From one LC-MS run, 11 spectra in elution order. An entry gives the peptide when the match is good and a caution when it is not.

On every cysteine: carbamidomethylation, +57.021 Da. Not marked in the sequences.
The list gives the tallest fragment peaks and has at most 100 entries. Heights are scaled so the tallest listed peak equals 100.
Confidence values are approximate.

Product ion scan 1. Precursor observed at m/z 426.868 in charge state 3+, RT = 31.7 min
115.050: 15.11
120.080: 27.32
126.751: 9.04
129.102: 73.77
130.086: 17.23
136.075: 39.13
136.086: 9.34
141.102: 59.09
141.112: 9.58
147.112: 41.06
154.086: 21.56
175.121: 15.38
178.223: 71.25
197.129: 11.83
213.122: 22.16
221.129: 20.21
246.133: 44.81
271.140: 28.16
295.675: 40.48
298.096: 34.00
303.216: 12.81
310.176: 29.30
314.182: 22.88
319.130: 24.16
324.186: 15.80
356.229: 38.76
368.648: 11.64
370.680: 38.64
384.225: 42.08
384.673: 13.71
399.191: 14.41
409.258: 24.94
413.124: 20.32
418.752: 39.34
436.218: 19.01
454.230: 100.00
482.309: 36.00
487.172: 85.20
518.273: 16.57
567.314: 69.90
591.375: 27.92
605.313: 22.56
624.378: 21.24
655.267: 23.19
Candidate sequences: no confident match

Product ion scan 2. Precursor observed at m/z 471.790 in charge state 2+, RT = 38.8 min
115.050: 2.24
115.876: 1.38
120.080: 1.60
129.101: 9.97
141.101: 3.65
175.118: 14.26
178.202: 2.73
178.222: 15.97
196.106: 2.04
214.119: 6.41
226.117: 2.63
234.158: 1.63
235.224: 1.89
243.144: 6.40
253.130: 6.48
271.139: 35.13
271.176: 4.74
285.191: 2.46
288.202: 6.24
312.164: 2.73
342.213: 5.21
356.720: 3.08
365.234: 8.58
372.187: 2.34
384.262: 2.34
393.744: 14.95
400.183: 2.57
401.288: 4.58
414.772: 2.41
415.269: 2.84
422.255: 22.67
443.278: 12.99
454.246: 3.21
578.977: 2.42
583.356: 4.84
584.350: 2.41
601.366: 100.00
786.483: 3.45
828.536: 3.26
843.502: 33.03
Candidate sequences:
1) VK(+114.04)EALLR	85%
Elemental formula: C41H75N13O12; Calculated mass: 941.5658 Da; Share of listed intensity explained: 54%; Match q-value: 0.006; Taxon: Homo sapiens
Matched peaks: 175.12 -> y1+ | 271.18 -> y2-NH3+ | 288.20 -> y2+ | 342.21 -> b2+ | 372.19 -> int. K(+114.04)E | 384.26 -> y3-NH3+ | 401.29 -> y3+ | 422.26 -> y6++ | 583.36 -> y5-H2O+ | 601.37 -> y5+ | 843.50 -> y6+

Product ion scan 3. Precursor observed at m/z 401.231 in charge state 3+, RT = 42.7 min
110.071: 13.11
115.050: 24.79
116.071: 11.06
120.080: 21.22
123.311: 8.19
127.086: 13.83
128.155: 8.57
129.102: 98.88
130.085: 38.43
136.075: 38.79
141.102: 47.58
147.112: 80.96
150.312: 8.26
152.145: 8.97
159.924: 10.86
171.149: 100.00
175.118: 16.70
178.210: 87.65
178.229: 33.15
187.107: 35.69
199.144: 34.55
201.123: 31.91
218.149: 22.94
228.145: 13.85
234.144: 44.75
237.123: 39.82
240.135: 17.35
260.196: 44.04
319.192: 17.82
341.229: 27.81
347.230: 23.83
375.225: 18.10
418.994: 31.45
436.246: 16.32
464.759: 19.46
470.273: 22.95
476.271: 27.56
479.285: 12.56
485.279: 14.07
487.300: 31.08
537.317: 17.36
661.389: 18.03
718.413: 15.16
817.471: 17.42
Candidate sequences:
1) VVEGVK(+114.04)ELSK	98%
Elemental formula: C52H92N14O18; Calculated mass: 1200.6714 Da; Share of listed intensity explained: 37%; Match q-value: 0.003; Taxon: Homo sapiens
Matched peaks: 129.10 -> y1-H2O+ | 130.09 -> y1-NH3+ | 147.11 -> y1+ | 171.15 -> a2+ | 199.14 -> b2+ | 234.14 -> y2+ | 347.23 -> y3+ | 476.27 -> y4+ | 718.41 -> y5+ | 817.47 -> y6+

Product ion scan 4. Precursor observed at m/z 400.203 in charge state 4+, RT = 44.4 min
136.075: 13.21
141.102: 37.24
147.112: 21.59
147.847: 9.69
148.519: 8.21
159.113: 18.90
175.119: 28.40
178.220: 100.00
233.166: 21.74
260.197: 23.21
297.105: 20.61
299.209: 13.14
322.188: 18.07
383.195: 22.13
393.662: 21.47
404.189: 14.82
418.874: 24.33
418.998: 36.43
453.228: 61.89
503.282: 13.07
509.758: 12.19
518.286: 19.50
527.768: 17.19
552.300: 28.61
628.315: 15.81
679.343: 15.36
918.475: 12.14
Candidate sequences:
1) TK(+114.04)AEHLDHVMFR	95%
Elemental formula: C69H108N22O20S; Calculated mass: 1596.7831 Da; Share of listed intensity explained: 28%; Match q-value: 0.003; Taxon: Homo sapiens
Matched peaks: 175.12 -> y1+ | 322.19 -> y2+ | 418.87 -> y10+++ | 453.23 -> y3+ | 527.77 -> y8++ | 552.30 -> y4+

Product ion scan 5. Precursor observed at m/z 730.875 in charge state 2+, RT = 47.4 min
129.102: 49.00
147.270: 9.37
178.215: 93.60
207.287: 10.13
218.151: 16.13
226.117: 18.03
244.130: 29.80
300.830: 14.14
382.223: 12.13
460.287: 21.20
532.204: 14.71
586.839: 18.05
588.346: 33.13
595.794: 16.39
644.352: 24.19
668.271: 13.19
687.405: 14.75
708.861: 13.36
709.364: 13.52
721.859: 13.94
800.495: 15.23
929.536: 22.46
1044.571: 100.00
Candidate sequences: no peptide assigned

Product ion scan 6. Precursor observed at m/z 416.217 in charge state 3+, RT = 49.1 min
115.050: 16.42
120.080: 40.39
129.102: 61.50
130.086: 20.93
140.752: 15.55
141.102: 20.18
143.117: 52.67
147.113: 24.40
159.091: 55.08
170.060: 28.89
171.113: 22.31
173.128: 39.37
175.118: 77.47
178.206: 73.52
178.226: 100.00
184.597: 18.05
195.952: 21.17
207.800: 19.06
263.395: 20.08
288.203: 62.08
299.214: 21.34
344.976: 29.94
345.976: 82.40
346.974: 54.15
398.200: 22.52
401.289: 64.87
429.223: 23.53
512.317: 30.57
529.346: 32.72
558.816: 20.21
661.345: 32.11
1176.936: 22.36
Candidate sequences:
1) WK(+114.04)CEQLIR	95%
Elemental formula: C54H87N17O15S; Calculated mass: 1245.6288 Da; Share of listed intensity explained: 28%; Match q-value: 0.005; Taxon: Homo sapiens
Matched peaks: 159.09 -> immonium W | 175.12 -> y1+ | 288.20 -> y2+ | 401.29 -> y3+ | 429.22 -> b2+ | 512.32 -> y4-NH3+ | 529.35 -> y4+

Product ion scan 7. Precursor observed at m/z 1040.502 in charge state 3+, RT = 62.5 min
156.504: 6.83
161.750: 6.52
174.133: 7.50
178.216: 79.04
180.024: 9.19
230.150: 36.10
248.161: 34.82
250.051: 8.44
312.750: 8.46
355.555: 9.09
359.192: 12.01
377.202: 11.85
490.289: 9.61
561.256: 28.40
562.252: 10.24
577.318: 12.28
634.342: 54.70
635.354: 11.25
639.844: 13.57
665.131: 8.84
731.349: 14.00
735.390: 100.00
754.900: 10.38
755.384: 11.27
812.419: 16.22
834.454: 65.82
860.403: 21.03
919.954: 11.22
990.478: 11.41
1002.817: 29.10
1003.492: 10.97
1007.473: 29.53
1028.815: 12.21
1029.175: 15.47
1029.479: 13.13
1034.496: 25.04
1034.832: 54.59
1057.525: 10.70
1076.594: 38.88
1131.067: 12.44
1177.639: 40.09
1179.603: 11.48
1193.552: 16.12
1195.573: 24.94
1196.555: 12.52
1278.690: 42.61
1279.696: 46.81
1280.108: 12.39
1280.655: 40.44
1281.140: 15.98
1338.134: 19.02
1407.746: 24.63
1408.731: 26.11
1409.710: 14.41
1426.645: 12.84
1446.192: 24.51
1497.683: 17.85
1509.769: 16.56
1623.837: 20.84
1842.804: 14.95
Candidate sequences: unknown

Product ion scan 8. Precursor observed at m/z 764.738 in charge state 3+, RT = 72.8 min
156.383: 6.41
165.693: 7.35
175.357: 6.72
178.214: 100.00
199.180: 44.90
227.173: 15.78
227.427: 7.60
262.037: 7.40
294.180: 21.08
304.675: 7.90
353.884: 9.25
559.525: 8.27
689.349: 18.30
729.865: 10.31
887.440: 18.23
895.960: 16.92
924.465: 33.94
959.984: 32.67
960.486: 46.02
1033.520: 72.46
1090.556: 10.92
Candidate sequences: unassigned

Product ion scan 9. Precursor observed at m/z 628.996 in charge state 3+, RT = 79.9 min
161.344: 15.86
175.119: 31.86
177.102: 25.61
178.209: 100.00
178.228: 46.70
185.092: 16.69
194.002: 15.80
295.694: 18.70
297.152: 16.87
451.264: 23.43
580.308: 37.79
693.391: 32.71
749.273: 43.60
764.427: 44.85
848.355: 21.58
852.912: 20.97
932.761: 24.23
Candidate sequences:
1) KTDEYLEK(+114.04)ALEYLR	55%
2) K(+114.04)TDEYLEKALEYLR	35%
Localization is not certain.
Taxon: Homo sapiens
Matched peaks (best match): 175.12 -> y1+ | 451.26 -> y3+ | 580.31 -> y4+ | 693.39 -> y5+ | 764.43 -> y6+

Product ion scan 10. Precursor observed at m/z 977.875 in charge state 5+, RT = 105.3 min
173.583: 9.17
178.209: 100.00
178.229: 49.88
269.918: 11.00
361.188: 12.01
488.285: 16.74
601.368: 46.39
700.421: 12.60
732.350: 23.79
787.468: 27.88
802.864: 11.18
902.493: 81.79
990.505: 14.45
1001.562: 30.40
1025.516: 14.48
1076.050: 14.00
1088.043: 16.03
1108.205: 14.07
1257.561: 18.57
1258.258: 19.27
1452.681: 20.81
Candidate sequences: unknown

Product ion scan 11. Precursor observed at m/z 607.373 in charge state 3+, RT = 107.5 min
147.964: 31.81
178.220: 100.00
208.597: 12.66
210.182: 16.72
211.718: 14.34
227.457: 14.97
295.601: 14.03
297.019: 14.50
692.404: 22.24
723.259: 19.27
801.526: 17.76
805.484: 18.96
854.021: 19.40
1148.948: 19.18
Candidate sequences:
1) LPLISGFYKLLSITVR	90%
Elemental formula: C88H146N20O21; Calculated mass: 1819.0971 Da; Share of listed intensity explained: 23%; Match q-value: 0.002; Taxon: Homo sapiens
Matched peaks: 692.40 -> y12++ | 801.53 -> y7+ | 805.48 -> y14++ | 854.02 -> y15++

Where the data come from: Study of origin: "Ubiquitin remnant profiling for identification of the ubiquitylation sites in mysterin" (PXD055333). Organism: Homo sapiens. Experimental condition: strain: HEK293T; material: cells; genotype: mysterin RING finger mutant (H4014N) overexpression; extract: K-ε-GG ubiquitin remnant peptide enrichment. Proteins were subjected to digestion with trypsin. Which instrument and fragmentation? Orbitrap Fusion Lumos and HCD.